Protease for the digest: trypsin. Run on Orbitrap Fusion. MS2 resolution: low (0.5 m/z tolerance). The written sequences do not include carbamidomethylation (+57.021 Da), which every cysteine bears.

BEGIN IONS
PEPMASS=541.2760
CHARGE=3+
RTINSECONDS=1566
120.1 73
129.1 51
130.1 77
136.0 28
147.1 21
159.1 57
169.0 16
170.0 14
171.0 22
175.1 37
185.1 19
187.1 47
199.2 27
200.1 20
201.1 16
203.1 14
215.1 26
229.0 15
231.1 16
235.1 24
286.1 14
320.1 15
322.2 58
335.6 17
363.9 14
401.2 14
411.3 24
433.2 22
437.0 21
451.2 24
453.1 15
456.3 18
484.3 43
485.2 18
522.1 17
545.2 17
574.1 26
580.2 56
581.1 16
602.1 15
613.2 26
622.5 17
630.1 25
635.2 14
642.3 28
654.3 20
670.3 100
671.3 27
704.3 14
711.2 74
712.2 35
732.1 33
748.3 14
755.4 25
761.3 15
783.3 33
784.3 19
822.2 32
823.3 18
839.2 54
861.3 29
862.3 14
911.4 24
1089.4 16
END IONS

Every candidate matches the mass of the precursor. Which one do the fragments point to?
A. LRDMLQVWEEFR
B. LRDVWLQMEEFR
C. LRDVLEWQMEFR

It's B: LRDVWLQMEEFR.

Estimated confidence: 99%
Matched peaks: 670.3 b5+, 711.2 y5+, 120.1 imm. F, 322.2 y2+, 159.1 imm. W, 580.2 y4+, 839.2 y6+, 484.3 b4+, 175.1 y1+, 712.2 y5+ iso1, 783.3 b6+, 671.3 b5+ iso1, 911.4 b7+, 451.2 y3+, 433.2 y3-H2O+, 784.3 b6+ iso1, 485.2 b4+ iso1, 456.3 b7++ or a4+, 522.1 b8++, 335.6 b5++, 581.1 y4+ iso1